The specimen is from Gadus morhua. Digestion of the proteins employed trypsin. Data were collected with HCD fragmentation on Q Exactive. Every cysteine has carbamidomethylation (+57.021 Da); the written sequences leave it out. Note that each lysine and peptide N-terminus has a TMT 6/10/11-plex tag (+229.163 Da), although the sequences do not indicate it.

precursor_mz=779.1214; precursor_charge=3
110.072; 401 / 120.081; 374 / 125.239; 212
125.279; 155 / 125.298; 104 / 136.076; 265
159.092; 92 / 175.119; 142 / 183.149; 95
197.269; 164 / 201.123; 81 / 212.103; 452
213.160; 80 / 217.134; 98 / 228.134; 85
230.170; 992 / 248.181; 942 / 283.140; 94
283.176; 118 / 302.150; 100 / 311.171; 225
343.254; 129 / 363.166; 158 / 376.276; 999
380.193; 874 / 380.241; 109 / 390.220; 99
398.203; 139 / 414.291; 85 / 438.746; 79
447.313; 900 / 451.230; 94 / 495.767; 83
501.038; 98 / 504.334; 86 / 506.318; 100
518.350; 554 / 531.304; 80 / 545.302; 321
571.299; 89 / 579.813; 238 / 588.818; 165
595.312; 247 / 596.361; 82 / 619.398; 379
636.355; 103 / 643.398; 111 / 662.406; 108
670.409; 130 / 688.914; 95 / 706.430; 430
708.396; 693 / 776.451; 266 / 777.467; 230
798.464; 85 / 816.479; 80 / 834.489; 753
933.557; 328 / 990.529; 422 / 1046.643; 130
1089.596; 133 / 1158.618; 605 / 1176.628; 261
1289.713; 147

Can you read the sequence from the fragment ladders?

The precursor at m/z 779.1214 with charge 3+ has a neutral mass of 2334.342 Da.

y ladder (C-terminus first), start = water + proton (19.018):
y1 376.276: +357.258 = K(+229.16)
y2 447.313: +71.037 = A
y3 518.350: +71.037 = A
y4 619.398: +101.048 = T
y5 706.430: +87.032 = S
y6 777.467: +71.037 = A
y7 834.489: +57.022 = G
y8 933.557: +99.068 = V
y9 1046.643: +113.086 = L/I
Whole peptide (MH+) minus the last y ion: 1288.71 = an unassigned stretch

b series, N-terminal end first, starting from the mass of a proton (1.007):
b(n) 595.312: +594.305 = an unassigned stretch
b(n) 708.396: +113.084 = L/I
b(n) 990.529: +282.133 = an unassigned stretch
b(n) 1089.596: +99.067 = V
b(n) 1176.628: +87.032 = S
b(n) 1289.713: +113.085 = L/I

Combined: {594.305}L{282.133}VSLLVGASTAAK. These steps give only the mass of each gap. Leu and Ile weigh the same, so both are written L.

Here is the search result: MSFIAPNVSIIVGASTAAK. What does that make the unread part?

594.305 Da is (tmt)-MSF, whose residues add up to 594.304.
282.133 Da is APN, whose residues add up to 282.133.
Total: 2334.339 Da calculated, 2334.342 Da from the precursor.

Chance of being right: 0.99
Peak assignments:
120.081	F immonium
201.123	SI internal
212.103	PN internal
213.160	IV internal
228.134	VGA internal
230.170	intact tag
283.140	APN internal
311.171	PNV internal
376.276	y1+
398.203	PNVS internal
447.313	y2+
518.350	y3+
595.312	b3+
619.398	y4+
706.430	y5+
708.396	b4+
777.467	y6+
816.479	y7-H2O+
834.489	y7+
933.557	y8+
990.529	b7+
1046.643	y9+
1089.596	b8+
1158.618	b9-H2O+
1176.628	b9+
1289.713	b10+